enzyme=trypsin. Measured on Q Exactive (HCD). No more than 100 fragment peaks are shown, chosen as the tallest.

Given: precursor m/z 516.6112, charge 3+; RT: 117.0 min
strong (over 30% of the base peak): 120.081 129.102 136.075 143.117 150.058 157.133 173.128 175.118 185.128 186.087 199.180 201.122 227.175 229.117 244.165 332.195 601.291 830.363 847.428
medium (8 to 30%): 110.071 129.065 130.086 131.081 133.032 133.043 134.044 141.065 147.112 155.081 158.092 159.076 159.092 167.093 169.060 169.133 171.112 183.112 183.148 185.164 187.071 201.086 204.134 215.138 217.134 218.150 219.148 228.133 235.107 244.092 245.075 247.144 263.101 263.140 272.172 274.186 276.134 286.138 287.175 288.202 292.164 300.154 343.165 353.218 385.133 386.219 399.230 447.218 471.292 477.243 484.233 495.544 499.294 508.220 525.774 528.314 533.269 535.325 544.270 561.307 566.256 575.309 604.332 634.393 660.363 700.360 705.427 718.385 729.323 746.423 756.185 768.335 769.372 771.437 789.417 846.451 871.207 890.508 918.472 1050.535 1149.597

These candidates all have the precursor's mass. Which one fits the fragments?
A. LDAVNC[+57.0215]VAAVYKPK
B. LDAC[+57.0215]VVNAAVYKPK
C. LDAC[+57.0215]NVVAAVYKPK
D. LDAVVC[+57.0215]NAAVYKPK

The answer is D.

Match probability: 0.99
Peak annotations: 129.102 y1-H2O; 130.086 y1-NH3; 133.043 imm C(cam); 136.075 imm Y; 147.112 y1; 201.122 a2; 229.117 b2; 244.165 y2; 286.138 int DAV; 300.154 b3; 353.218 y6++; 399.230 b4; 525.774 y9++; 535.325 y4; 575.309 y10++; 634.393 y5; 660.363 y12++; 705.427 y6; 890.508 y8; 1050.535 y9; 1149.597 y10